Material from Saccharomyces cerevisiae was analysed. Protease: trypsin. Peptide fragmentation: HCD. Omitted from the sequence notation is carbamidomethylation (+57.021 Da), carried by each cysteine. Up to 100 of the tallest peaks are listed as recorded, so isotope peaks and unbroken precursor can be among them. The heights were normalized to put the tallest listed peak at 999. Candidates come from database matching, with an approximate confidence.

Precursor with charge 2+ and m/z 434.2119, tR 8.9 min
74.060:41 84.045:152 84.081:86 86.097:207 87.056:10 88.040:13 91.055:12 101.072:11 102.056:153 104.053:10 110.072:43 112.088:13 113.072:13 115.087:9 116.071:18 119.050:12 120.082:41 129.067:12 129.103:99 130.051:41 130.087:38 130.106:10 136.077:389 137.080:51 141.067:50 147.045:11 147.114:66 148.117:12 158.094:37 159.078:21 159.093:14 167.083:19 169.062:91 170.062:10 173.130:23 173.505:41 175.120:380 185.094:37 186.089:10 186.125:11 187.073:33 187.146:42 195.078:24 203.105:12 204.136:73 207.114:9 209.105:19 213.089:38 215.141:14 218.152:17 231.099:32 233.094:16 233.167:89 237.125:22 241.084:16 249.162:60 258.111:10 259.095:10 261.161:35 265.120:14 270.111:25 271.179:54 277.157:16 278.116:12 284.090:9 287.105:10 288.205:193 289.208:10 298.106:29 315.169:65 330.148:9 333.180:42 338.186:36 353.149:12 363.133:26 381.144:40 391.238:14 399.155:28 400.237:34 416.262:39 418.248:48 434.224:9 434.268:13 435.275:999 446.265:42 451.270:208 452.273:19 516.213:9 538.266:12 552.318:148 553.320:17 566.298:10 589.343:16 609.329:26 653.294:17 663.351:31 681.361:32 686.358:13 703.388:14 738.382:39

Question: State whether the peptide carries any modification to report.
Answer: No modifications to list.

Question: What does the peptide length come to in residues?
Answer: Its length is 7 residues.

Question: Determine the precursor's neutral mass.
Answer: 866.409 Da, found by subtracting 1.00728 from the m/z and multiplying the difference by 2.

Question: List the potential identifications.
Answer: EEYLEGK (confidence 98%)

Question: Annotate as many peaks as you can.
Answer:
m/z 84.05: imm E-H2O
m/z 84.08: imm K-NH3
m/z 86.10: imm L/I
m/z 102.06: a1
m/z 129.10: y1-H2O
m/z 130.09: y1-NH3
m/z 130.11: y1-H2O+i
m/z 136.08: imm Y
m/z 137.08: imm Y+i
m/z 147.11: y1
m/z 148.12: y1+i
m/z 186.13: y2-H2O
m/z 204.14: y2
m/z 231.10: a2
m/z 241.08: b2-H2O
m/z 259.10: b2
m/z 315.17: y3-H2O
m/z 333.18: y3
m/z 446.27: y4
m/z 609.33: y5

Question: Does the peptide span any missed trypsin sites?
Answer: None present.